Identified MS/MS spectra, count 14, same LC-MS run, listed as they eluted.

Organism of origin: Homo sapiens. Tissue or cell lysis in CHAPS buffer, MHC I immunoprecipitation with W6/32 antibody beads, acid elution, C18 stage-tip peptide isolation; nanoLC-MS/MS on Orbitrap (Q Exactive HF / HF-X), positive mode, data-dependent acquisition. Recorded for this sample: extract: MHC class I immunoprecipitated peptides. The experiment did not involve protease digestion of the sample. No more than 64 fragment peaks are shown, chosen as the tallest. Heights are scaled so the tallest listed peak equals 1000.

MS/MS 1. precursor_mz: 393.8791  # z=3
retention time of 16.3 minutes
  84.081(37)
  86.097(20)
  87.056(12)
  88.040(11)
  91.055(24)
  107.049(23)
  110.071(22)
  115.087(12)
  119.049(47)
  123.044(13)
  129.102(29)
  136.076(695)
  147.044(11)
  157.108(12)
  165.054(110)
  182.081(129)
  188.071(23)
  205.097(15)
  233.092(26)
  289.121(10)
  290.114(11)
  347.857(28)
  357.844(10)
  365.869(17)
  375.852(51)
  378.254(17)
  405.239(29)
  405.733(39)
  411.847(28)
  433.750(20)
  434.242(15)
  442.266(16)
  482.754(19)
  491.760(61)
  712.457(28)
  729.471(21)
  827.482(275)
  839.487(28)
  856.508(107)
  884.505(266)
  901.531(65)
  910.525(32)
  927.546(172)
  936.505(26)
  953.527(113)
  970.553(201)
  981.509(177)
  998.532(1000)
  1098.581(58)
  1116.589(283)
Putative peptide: RIKRTGDGNY (90%)
Source protein: Stearoyl-CoA desaturase (SCD, O00767)
Taxon: Homo sapiens
Neutral mass: 1178.615 Da
Assignments:
182.081	y1+
712.457	b6+
827.482	b7+
884.505	b8+
405.239	b7-H2O++
405.733	b7-NH3++
433.750	b8-H2O++
434.242	b8-NH3++
856.508	a8+
84.081	immonium K-NH3
86.097	immonium L/I
87.056	immonium N
88.040	immonium D
136.076	immonium Y

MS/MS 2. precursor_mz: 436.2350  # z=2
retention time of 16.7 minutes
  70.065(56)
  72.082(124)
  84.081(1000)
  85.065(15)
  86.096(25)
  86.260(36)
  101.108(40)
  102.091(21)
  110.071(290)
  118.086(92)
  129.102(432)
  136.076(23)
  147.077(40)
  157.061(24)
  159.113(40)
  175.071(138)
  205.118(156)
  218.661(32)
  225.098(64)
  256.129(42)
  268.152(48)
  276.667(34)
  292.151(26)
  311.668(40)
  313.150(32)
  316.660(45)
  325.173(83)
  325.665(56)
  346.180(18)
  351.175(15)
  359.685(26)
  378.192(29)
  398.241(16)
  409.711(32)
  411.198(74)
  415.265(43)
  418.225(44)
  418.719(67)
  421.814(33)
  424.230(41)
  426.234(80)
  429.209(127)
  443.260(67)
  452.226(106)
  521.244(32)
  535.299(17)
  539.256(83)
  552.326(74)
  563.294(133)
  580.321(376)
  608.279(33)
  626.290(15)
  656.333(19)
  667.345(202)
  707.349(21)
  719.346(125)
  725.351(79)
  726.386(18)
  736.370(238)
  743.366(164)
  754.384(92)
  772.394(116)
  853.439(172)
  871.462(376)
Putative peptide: KSNIHSSV (99%)
Source protein: Anillin (ANLN, Q9NQW6)
Taxon: Homo sapiens
Neutral mass: 870.455 Da
Assignments:
118.086	y1+
205.118	y2+
292.151	y3+
429.209	y4+
656.333	y6+
743.366	y7+
443.260	b4+
580.321	b5+
667.345	b6+
754.384	b7+
411.198	y4-H2O+
725.351	y7-H2O+
313.150	b3-NH3+
426.234	b4-NH3+
563.294	b5-NH3+
325.173	b6-H2O++
325.665	b6-NH3++
736.370	b7-H2O+
101.108	a1+
415.265	a4+
552.326	a5+
726.386	a7+
871.462	precursor+
147.077	int(SS-CO)
157.061	int(SS-H2O)
175.071	int(SS)
225.098	int(HS)
452.226	int(SNIH)
72.082	immonium V
84.081	immonium K-NH3
86.096	immonium L/I
110.071	immonium H

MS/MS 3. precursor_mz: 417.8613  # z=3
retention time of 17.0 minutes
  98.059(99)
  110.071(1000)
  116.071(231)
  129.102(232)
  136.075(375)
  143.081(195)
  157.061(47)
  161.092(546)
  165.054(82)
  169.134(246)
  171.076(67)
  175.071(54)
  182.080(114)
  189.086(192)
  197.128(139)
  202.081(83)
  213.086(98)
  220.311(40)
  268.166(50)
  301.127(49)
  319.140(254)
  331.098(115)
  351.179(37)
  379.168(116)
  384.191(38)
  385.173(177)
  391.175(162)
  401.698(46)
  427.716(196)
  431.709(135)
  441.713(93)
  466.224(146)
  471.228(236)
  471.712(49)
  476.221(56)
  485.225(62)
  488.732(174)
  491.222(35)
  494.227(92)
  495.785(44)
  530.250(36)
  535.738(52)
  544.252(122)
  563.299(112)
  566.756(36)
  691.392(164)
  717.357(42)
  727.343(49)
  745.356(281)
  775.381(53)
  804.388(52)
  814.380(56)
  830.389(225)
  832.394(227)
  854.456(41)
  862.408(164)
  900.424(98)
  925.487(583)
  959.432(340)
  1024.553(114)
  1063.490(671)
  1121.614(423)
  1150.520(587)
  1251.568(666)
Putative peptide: TSSNSQRATHY (99%)
Source protein: E3 ubiquitin-protein ligase RNF213 (RNF213, Q63HN8)
Taxon: Homo sapiens
Neutral mass: 1250.562 Da
Assignments:
182.080	y1+
319.140	y2+
491.222	y4+
775.381	y6+
862.408	y7+
431.709	y7++
488.732	y8++
1063.490	y9+
1150.520	y10+
189.086	b2+
832.394	b8+
301.127	y2-H2O+
959.432	y8-NH3+
566.756	y10-H2O++
171.076	b2-H2O+
814.380	b8-H2O+
161.092	a2+
804.388	a8+
1251.568	precursor+
157.061	int(SS-H2O)
175.071	int(SS)
202.081	int(SN)
110.071	immonium H
136.075	immonium Y

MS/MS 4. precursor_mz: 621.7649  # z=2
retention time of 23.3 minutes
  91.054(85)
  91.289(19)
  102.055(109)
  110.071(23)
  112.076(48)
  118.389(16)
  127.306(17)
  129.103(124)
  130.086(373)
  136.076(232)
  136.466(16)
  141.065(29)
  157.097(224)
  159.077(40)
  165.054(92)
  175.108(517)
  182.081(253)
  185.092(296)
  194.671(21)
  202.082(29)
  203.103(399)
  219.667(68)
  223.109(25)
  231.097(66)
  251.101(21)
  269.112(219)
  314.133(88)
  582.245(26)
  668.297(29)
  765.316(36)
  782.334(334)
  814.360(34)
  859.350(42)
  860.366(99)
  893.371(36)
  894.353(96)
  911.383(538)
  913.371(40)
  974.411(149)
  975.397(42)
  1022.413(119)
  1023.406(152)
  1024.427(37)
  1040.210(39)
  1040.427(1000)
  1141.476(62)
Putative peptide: TTEENRENSY (99%)
Source protein: Syntaxin-binding protein 5-like (STXBP5L, Q9Y2K9)
Taxon: Homo sapiens
Neutral mass: 1241.515 Da
Assignments:
182.081	y1+
269.112	y2+
668.297	y5+
782.334	y6+
911.383	y7+
1040.427	y8+
1141.476	y9+
203.103	b2+
860.366	b7+
974.411	b8+
251.101	y2-H2O+
765.316	y6-NH3+
893.371	y7-H2O+
894.353	y7-NH3+
1022.413	y8-H2O+
1023.406	y8-NH3+
185.092	b2-H2O+
314.133	b3-H2O+
175.108	a2+
202.082	int(NS)
231.097	int(TE)
102.055	immonium E
136.076	immonium Y

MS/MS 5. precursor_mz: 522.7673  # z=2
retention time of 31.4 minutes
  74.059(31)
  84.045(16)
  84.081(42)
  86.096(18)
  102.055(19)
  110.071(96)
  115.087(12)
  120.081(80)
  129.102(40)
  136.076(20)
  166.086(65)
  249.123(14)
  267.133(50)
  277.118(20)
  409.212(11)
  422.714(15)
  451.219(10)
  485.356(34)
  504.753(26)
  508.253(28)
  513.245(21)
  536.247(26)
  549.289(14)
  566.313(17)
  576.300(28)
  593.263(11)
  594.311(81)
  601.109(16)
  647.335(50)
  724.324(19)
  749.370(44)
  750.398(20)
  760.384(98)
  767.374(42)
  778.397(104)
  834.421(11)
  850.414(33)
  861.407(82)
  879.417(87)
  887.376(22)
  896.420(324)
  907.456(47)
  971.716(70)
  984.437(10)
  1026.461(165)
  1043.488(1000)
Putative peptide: HQRATPSTF (99%)
Source protein: DNA topoisomerase I, mitochondrial (TOP1MT, Q969P6)
Taxon: Homo sapiens
Neutral mass: 1043.520 Da
Assignments:
166.086	y1+
267.133	y2+
451.219	y4+
907.456	y8+
594.311	b5+
778.397	b7+
249.123	y2-H2O+
576.300	b5-H2O+
760.384	b7-H2O+
566.313	a5+
750.398	a7+
74.059	immonium T
84.045	immonium Q-NH3
110.071	immonium H
120.081	immonium F

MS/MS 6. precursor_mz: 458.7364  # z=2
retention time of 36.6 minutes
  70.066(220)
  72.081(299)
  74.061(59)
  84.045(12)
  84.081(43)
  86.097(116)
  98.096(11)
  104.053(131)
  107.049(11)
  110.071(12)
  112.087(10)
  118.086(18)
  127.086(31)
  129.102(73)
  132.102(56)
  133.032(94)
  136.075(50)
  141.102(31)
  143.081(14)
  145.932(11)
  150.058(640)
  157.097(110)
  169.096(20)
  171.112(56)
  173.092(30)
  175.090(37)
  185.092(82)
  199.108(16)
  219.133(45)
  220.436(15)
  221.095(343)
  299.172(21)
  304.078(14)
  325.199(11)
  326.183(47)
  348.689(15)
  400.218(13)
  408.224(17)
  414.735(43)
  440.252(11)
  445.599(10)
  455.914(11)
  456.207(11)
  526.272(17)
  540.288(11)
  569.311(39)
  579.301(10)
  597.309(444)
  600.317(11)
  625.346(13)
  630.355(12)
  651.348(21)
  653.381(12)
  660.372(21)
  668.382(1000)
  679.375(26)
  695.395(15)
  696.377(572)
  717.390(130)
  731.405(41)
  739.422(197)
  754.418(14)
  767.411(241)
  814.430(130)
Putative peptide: APRTNGVAM (99%)
Source protein: Protein FAM168A (FAM168A, Q92567)
Taxon: Homo sapiens
Neutral mass: 915.458 Da
Assignments:
150.058	y1+
221.095	y2+
169.096	b2+
325.199	b3+
540.288	b5+
597.309	b6+
696.377	b7+
348.689	b7++
767.411	b8+
579.301	b6-H2O+
141.102	a2+
569.311	a6+
668.382	a7+
739.422	a8+
129.102	int(GV-CO)
157.097	int(GV)
171.112	int(VA)
526.272	int(PRTNG)
70.066	immonium P
72.081	immonium V
74.061	immonium T
104.053	immonium M
112.087	immonium R-NH3

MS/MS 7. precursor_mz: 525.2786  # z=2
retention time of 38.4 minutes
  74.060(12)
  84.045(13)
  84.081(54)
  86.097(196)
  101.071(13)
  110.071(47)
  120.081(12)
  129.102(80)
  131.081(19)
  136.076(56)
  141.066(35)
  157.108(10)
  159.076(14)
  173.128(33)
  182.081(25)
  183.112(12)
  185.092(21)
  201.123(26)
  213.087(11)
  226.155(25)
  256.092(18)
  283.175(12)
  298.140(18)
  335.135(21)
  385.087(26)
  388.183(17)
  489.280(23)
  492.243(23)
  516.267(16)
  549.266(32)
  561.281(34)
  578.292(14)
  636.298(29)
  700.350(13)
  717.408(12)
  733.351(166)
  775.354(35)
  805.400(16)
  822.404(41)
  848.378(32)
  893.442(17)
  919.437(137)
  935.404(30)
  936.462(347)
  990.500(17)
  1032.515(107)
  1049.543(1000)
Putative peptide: RAFADRSNL (90%)
Neutral mass: 1048.543 Da
Assignments:
489.280	y4+
822.404	y7+
893.442	y8+
561.281	b5+
700.350	b6-NH3+
516.267	precursor-H2O++
1049.543	precursor+
86.097	immonium L/I
120.081	immonium F

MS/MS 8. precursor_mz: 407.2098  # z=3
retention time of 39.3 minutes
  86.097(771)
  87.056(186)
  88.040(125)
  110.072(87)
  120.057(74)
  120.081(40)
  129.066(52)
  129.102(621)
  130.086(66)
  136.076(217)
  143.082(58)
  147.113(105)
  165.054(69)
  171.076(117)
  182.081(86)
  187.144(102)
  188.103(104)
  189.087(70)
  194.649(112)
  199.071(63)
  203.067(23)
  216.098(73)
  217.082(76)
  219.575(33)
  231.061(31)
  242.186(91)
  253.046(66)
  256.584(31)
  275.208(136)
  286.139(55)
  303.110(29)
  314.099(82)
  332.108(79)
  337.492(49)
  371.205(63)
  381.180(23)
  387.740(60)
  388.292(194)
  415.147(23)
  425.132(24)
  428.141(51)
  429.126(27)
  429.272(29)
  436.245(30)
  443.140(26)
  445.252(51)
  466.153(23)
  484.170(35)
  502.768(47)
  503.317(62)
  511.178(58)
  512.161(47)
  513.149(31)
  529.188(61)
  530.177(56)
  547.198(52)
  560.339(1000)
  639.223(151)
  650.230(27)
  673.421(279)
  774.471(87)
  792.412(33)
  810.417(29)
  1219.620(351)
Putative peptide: NTDDTIGDLKK (99%)
Source protein: Ubiquitin-like protein 5 (UBL5, Q9BZL1)
Taxon: Homo sapiens
Neutral mass: 1218.608 Da
Assignments:
147.113	y1+
275.208	y2+
388.292	y3+
194.649	y3++
503.317	y4+
560.339	y5+
673.421	y6+
774.471	y7+
387.740	y7++
445.252	y8++
502.768	y9++
216.098	b2+
547.198	b5+
129.102	y1-H2O+
130.086	y1-NH3+
436.245	y8-H2O++
199.071	b2-NH3+
314.099	b3-NH3+
428.141	b4-H2O+
429.126	b4-NH3+
529.188	b5-H2O+
530.177	b5-NH3+
87.056	a1+
188.103	a2+
1219.620	precursor+
189.087	int(TD-CO)
203.067	int(DD-CO)
217.082	int(TD)
231.061	int(DD)
242.186	int(LK)
286.139	int(IGD)
332.108	int(TDD)
86.097	immonium L/I
88.040	immonium D

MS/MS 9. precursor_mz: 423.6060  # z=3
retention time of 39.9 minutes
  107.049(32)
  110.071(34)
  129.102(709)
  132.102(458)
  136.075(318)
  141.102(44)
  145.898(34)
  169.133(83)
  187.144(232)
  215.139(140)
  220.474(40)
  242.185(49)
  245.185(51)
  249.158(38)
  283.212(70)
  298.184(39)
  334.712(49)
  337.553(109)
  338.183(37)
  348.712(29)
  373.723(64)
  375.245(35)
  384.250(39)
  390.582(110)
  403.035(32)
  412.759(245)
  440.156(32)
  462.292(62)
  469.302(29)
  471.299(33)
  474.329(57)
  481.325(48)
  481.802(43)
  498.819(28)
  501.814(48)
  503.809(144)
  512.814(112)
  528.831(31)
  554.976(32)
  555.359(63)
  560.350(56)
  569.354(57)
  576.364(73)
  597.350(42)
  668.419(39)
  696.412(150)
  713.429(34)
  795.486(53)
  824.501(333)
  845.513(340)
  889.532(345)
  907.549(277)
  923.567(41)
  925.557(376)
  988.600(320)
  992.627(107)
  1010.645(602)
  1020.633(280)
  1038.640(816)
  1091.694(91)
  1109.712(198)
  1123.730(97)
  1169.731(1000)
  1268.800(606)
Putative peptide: VPRKNTVKTIL (99%)
Source protein: Uncharacterized protein C4orf36 (C4orf36, Q96KX1)
Taxon: Homo sapiens
Neutral mass: 1267.796 Da
Assignments:
132.102	y1+
245.185	y2+
474.329	y4+
1169.731	y10+
390.582	y10+++
481.325	b4+
298.184	b5++
696.412	b6+
348.712	b6++
795.486	b7+
923.567	b8+
462.292	b8++
512.814	b9++
569.354	b10++
576.364	y10-H2O++
503.809	b9-H2O++
560.350	b10-H2O++
169.133	a2+
668.419	a6+
1268.800	precursor+

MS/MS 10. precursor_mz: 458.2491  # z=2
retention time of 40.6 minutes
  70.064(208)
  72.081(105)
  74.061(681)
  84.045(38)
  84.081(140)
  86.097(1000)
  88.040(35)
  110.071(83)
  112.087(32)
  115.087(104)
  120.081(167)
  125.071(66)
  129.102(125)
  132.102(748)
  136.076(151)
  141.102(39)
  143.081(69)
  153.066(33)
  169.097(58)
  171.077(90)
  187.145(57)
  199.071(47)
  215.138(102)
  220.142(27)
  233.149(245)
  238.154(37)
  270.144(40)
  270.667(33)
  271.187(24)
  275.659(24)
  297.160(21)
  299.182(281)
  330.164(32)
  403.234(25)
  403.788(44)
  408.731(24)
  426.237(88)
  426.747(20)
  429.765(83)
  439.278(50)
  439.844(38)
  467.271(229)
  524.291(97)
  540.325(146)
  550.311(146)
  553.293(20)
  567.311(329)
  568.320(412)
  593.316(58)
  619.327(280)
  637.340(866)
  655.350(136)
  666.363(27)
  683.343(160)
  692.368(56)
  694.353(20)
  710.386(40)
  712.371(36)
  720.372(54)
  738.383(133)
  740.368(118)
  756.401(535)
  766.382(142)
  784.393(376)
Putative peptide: AARAPESTL (95%)
Source protein: HAUS augmin-like complex subunit 5 (HAUS5, O94927)
Taxon: Homo sapiens
Neutral mass: 914.484 Da
Assignments:
132.102	y1+
233.149	y2+
143.081	b2+
299.182	b3+
467.271	b5+
683.343	b7+
784.393	b8+
215.138	y2-H2O+
125.071	b2-H2O+
766.382	b8-H2O+
115.087	a2+
271.187	a3+
439.278	a5+
655.350	a7+
756.401	a8+
141.102	int(AP-CO)
169.097	int(AP)
70.064	immonium P
74.061	immonium T
84.045	immonium E-H2O
86.097	immonium L/I
112.087	immonium R-NH3

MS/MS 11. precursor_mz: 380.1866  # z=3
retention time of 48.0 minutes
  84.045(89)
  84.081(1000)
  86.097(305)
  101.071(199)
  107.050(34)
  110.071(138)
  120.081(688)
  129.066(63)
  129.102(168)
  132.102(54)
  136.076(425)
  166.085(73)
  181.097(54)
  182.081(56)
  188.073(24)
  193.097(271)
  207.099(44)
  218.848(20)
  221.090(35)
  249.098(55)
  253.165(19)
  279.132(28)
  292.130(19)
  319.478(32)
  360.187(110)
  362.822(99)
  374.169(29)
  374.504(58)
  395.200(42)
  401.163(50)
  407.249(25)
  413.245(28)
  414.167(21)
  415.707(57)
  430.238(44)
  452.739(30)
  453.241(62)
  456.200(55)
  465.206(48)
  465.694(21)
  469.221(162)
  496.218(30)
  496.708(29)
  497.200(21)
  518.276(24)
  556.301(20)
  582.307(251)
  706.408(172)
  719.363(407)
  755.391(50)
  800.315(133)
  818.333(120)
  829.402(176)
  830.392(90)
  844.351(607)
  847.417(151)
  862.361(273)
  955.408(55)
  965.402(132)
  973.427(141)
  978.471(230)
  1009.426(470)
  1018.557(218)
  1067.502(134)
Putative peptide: AGYQHIRMY (99%)
Source protein: Target of rapamycin complex subunit LST8 (MLST8, Q9BVC4)
Taxon: Homo sapiens
Neutral mass: 1137.538 Da
Assignments:
182.081	y1+
469.221	y3+
582.307	y4+
719.363	y5+
360.187	y5++
847.417	y6+
1067.502	y8+
129.066	b2+
292.130	b3+
830.392	y6-NH3+
415.707	y6-NH3++
101.071	a2+
407.249	int(HIR)
84.045	immonium Q-NH3
86.097	immonium L/I
110.071	immonium H
136.076	immonium Y

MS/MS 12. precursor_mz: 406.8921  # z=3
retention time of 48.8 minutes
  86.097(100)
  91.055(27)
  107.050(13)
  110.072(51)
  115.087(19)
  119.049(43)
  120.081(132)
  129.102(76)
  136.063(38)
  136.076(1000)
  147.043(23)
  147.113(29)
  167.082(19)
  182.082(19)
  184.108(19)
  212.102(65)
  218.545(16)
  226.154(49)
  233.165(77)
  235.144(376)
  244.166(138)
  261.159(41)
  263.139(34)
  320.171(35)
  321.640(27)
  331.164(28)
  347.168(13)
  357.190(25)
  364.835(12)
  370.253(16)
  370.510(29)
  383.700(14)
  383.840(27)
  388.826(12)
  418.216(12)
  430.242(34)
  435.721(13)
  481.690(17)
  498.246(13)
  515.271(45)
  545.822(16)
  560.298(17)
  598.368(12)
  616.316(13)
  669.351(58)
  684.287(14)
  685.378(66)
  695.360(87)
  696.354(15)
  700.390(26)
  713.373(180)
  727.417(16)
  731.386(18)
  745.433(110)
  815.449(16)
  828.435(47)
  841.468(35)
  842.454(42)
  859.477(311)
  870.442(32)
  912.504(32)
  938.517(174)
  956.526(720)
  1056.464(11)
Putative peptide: VYPNFRPTPK (99%)
Source protein: NADH dehydrogenase [ubiquinone] 1 beta subcomplex subunit 4 (NDUFB4, O95168)
Taxon: Homo sapiens
Neutral mass: 1217.654 Da
Assignments:
147.113	y1+
244.166	y2+
598.368	y5+
745.433	y6+
859.477	y7+
430.242	y7++
956.526	y8+
560.298	y9++
263.139	b2+
129.102	y1-H2O+
226.154	y2-H2O+
727.417	y6-H2O+
841.468	y7-H2O+
842.454	y7-NH3+
938.517	y8-H2O+
235.144	a2+
184.108	int(PN-CO)
212.102	int(PN)
418.216	int(NFR)
515.271	int(PNFR)
713.373	int(PNFRPT)
120.081	immonium F
136.076	immonium Y

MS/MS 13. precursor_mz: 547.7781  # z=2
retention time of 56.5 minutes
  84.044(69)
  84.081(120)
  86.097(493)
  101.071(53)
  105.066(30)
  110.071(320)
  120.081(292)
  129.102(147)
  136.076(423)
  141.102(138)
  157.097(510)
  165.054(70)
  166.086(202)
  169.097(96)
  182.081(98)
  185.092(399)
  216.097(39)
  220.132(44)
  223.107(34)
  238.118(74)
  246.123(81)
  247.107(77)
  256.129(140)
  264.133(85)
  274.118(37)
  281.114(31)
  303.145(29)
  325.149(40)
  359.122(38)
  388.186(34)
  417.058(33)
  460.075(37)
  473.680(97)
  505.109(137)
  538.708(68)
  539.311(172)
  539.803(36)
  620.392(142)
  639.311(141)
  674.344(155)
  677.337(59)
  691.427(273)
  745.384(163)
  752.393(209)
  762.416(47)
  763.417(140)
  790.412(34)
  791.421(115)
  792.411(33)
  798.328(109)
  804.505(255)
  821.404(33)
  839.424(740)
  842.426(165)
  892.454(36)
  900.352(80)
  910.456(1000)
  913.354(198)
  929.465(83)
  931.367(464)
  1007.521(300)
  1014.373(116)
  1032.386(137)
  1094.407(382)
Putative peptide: SPASIRTTDF (99%)
Source protein: Protein FAM83D (FAM83D, Q9H4H8)
Taxon: Homo sapiens
Neutral mass: 1093.542 Da
Assignments:
166.086	y1+
281.114	y2+
639.311	y5+
752.393	y6+
839.424	y7+
910.456	y8+
1007.521	y9+
185.092	b2+
256.129	b3+
929.465	b9+
821.404	y7-H2O+
892.454	y8-H2O+
238.118	b3-H2O+
325.149	b4-H2O+
157.097	a2+
141.102	int(PA-CO)
169.097	int(PA)
86.097	immonium L/I
120.081	immonium F

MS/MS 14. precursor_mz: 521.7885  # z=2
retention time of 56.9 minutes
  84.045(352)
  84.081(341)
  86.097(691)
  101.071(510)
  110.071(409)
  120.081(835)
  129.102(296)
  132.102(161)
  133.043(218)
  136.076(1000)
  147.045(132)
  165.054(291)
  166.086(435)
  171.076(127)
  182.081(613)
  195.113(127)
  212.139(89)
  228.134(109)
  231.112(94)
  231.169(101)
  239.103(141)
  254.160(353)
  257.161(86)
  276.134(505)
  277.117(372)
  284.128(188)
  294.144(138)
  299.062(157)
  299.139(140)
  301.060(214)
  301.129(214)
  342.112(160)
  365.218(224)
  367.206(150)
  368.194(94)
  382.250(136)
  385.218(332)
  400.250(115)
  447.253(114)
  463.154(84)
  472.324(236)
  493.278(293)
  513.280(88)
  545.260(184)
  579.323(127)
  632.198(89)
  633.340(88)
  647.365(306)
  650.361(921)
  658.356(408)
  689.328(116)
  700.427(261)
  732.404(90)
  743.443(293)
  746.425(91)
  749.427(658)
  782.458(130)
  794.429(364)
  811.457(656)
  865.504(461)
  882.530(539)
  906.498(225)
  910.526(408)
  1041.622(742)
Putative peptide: KQQPPAVQF (99%)
Source protein: Lysine-specific histone demethylase 1A (KDM1A, O60341)
Taxon: Homo sapiens
Neutral mass: 1041.562 Da
Assignments:
166.086	y1+
294.144	y2+
658.356	y6+
257.161	b2+
385.218	b3+
579.323	b5+
650.361	b6+
749.427	b7+
276.134	y2-H2O+
277.117	y2-NH3+
367.206	b3-H2O+
368.194	b3-NH3+
633.340	b6-NH3+
732.404	b7-NH3+
365.218	int(PPAV)
493.278	int(PPAVQ)
84.045	immonium Q-NH3
84.081	immonium K-NH3
101.071	immonium Q
120.081	immonium F